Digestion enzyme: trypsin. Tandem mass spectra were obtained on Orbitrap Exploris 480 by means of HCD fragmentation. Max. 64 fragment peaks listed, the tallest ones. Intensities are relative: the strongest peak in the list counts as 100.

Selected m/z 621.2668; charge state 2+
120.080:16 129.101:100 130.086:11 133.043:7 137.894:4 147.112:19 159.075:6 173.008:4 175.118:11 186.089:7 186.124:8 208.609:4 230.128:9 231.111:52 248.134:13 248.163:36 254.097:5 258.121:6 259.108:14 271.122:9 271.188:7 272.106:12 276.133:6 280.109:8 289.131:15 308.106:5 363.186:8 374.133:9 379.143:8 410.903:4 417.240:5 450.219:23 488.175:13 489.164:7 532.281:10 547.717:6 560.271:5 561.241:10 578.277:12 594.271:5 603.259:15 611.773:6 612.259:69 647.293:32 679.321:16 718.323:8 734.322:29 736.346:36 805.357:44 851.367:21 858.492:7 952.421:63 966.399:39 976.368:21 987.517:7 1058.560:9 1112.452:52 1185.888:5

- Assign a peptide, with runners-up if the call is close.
  QFDDGTQSDTK 99%

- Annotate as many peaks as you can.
  m/z 120.080: immonium F
m/z 129.101: y1-H2O
m/z 130.086: y1-NH3
m/z 147.112: y1
m/z 159.075: internal GT
m/z 248.163: y2
m/z 258.121: b2-H2O
m/z 259.108: b2-NH3
m/z 276.133: b2
m/z 363.186: y3
m/z 374.133: b3-NH3
m/z 450.219: y4
m/z 488.175: b4-H2O
m/z 489.164: b4-NH3
m/z 560.271: y5-H2O
m/z 561.241: y5-NH3
m/z 578.277: y5
m/z 612.259: p-H2O²⁺
m/z 679.321: y6
m/z 718.323: y7-H2O
m/z 736.346: y7
m/z 851.367: y8
m/z 966.399: y9
m/z 976.368: b9-H2O